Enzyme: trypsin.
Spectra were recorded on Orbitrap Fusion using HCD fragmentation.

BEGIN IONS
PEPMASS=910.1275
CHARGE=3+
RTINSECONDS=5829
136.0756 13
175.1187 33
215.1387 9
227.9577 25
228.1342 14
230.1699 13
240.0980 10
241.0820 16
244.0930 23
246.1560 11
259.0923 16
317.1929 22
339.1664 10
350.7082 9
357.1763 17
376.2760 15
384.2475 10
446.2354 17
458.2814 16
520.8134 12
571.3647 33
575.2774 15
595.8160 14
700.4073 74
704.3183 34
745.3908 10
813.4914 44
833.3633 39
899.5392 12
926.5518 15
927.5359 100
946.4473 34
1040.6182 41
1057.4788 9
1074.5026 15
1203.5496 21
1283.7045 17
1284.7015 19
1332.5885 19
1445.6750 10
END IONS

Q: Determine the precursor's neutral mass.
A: Mass (neutral) 2727.361 Da, computed as (m/z − 1.00728) × 3.

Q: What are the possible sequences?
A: [TMT6plex]-K[Succinyl]LELNIQDLEEQLEEEEAAR - 90%

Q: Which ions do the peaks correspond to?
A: 175.1187 is y1; 246.1560 is y2; 317.1929 is y3; 446.2354 is y4; 575.2774 is y5; 704.3183 is y6; 833.3633 is y7; 946.4473 is y8; 1074.5026 is y9; 1203.5496 is y10; 1332.5885 is y11; 1445.6750 is y12; 458.2814 is b1; 571.3647 is b2; 700.4073 is b3; 350.7082 is b3^2; 813.4914 is b4; 927.5359 is b5; 1040.6182 is b6; 520.8134 is b6^2; 1283.7045 is b8; 1057.4788 is y9-17; 899.5392 is a5; 228.1342 is LN internal; 241.0820 is EE-18 internal; 244.0930 is QD internal; 259.0923 is EE internal; 339.1664 is ELN-18 internal; 357.1763 is ELN internal; 230.1699 is intact tag; 1284.7015 is b8+i

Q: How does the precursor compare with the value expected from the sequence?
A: Computed m/z 910.1291, giving -1.7 ppm error.

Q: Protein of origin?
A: Myosin heavy chain, non-muscle (zip, Q99323), residues 1031 to 1050 (not unique: other genes encoding it, 1).

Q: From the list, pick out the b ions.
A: b1, b2, b3, b4, b5, b6 and b8.

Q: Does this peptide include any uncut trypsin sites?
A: No missed sites.